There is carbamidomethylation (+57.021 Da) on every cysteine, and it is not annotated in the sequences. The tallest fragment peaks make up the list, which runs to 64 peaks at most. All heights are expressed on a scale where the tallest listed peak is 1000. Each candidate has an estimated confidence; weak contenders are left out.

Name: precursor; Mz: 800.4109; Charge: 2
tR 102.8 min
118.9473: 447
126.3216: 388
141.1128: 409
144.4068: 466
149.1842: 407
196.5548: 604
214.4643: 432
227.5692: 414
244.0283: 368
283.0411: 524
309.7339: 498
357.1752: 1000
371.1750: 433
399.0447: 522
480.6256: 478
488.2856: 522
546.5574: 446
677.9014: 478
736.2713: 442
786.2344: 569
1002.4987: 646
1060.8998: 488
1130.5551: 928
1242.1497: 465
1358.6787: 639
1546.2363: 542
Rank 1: IQDIQEQWAALER
Certainty: strong, 90%
PTMs: none | Elemental formula: C70H110N20O23 | Cleavages seen: 5 of 12 | From protein: Spectrin beta chain (SPTBN1, A0A671WI59) | Taxon: Sparus aurata | Neutral mass: 1598.807 Da | Order taken from the database: I1-Q2, E6-A9, A10-R13
Assigned peaks: 357.18 is b3, 488.29 is y4, 1002.50 is y8, 1130.56 is y9, 1358.68 is y11

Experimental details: The analysed material came from Sparus aurata. Sample conditions: material: liver; trial: net handling; time: 45 days. The protease used was trypsin. MS instrument: Q Exactive.